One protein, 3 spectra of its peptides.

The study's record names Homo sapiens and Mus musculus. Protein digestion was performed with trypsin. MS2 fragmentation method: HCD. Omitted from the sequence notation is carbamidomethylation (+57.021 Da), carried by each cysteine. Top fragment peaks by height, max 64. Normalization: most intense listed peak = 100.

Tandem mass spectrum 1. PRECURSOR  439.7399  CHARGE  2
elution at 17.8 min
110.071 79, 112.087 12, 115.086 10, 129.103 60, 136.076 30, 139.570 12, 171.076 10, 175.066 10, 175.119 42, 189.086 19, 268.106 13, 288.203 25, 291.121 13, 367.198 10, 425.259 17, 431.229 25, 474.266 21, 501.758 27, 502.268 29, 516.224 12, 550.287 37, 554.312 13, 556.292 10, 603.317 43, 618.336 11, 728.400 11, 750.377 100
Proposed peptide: KFEGELR
Conf.: very high
Next best: -
Ions assigned:
ion	m/z
y6	750.377
y1	175.119
y2	288.203
parent-NH3^2	431.229
y4	474.266
Imm-R-NH3	112.087

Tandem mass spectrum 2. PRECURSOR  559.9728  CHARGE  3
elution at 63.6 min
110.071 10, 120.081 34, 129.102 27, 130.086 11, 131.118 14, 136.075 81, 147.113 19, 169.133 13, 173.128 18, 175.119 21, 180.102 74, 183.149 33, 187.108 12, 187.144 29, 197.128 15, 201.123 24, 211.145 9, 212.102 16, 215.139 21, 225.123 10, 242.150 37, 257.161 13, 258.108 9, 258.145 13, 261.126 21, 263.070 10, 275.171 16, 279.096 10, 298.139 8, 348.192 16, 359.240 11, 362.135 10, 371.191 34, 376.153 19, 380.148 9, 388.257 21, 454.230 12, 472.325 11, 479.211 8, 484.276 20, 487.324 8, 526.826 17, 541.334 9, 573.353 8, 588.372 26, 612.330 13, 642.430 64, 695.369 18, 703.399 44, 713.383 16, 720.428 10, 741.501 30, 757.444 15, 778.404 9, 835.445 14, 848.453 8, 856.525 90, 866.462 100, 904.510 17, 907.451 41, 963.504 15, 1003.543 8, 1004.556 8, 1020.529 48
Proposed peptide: LQELQTVYDTVLQK
Conf.: very high
Next best: -
Ions assigned:
ion	m/z
y7	866.462
Imm-Y	136.075
y6	703.399
b2	242.150
b3	371.191
y1-H2O	129.102
y5	588.372
y3	388.257
b4	484.276
y1	147.113
b6-H2O	695.369
y2	275.171
b6	713.383
b5	612.330
y2-NH3	258.145
y2-H2O	257.161
y1-NH3	130.086
b2-NH3	225.123
int YDT-H2O	362.135
int YDT	380.148
y7-H2O	848.453
y4	487.324
int TVYD	479.211

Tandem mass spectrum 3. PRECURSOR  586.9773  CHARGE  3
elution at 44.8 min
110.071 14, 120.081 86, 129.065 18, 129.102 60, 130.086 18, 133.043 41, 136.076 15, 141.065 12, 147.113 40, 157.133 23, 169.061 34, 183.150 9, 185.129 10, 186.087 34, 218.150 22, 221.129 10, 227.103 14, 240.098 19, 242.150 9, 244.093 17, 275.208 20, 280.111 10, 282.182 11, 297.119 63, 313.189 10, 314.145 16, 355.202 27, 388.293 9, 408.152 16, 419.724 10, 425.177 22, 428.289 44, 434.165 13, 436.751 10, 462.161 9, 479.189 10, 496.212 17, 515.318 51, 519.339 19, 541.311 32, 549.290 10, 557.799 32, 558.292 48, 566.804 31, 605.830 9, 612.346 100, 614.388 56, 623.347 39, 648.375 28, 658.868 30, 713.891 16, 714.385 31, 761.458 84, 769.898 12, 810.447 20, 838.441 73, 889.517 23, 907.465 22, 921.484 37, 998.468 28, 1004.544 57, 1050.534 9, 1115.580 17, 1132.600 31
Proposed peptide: EGQQAIQDQLEMLKK
Conf.: high
Next best: -
Ions assigned:
ion	m/z
y6	761.458
b3-H2O	297.119
y1-H2O	129.102
y8	1004.544
y9-NH3^2	558.292
y1	147.113
y10^2	623.347
b2-H2O	169.061
int GQ	186.087
y9-H2O^2	557.799
y12-NH3^2	714.385
y9	1132.600
y9^2	566.804
y11^2	658.868
y5	648.375
int AI-CO	157.133
y7	889.517
b4-H2O	425.177
y2	275.208
y1-NH3	130.086
y9-NH3	1115.580
b5-H2O	496.212
int QD	244.093
int GQQ	314.145
y12-H2O^2	713.891
int QAI	313.189
y7-NH3^2	436.751
int AI	185.129
int IQ	242.150
y3	388.293

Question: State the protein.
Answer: Nesprin-1 (Syne1, Q6ZWR6, Mus musculus).